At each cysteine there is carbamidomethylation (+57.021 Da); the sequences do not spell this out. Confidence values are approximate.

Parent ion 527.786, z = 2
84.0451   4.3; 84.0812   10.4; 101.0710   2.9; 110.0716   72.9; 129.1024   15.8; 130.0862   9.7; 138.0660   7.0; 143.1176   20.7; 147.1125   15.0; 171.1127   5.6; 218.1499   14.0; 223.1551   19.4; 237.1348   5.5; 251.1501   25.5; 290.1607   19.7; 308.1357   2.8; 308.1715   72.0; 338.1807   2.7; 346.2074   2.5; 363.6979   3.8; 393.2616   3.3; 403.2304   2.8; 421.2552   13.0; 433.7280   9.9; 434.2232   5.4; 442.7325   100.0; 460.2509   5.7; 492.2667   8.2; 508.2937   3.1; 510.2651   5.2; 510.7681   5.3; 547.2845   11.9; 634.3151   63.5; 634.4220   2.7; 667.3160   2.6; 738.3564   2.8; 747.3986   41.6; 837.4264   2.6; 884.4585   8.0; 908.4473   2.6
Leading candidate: AVHLSSGGQAK
Confidence in the match: 0.99
Modified residues: none; Molecular formula: C44H75N15O15; Monoisotopic mass: 1053.5567 Da; Share of listed intensity explained: 94%; Backbone bonds with an ion: 10 of 10; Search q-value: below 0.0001; Protein match: Gamma-crystallin S (Crygs, O35486); Residues: 85-95; Species: Mus musculus; Measured neutral mass: 1053.557 Da; Stretches of unproven order: none
Marked peaks:
imm. Q-NH3	84.0451
imm. K-NH3	84.0812
imm. Q	101.0710
imm. H	110.0716
y1-H2O	129.1024
y1-NH3	130.0862
a2	143.1176
y1	147.1125
b2	171.1127
y2	218.1499
int(HL-CO)	223.1551
int(VH)	237.1348
int(HL)	251.1501
b3-H2O	290.1607
b3	308.1715
int(HLS)	338.1807
y3	346.2074
a4	393.2616
y4	403.2304
b4	421.2552
y9-H2O++	433.7280
y9-NH3++	434.2232
y9++	442.7325
y5	460.2509
y10++	492.2667
y6	547.2845
y7	634.3151
y8	747.3986
b9	837.4264
y9	884.4585

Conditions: This sample is of Mus musculus origin. Retinal proteomes of inherited retinal degeneration mouse models were compared with age- and sex-matched wild-type mice to find shared disease pathways and possible drug targets in retinitis pigmentosa. This set holds the rd10 cohort reared in darkness to postnatal day 28, then moved to cyclic light and sampled at postnatal day 38, with 6 rd10 and 6 wild-type retinas analysed by data-dependent acquisition. Frozen retinas ground in liquid nitrogen, lysed in SDC buffer, reduced with TCEP, alkylated with chloroacetamide, digested with Lys-C and trypsin, desalted on C18; label-free DDA LC-MS/MS on Q Exactive, MaxQuant/MaxLFQ quantification. The sample: material: retina; genotype: Pde6b rd10 homozygous; health: retinitis pigmentosa model; time: postnatal day 38; setting: dark rearing to postnatal day 28, then cyclic light rearing for 9 days; sex: male. The proteins were cleaved with trypsin. For these measurements the instrument was Q Exactive and fragmentation was done by HCD.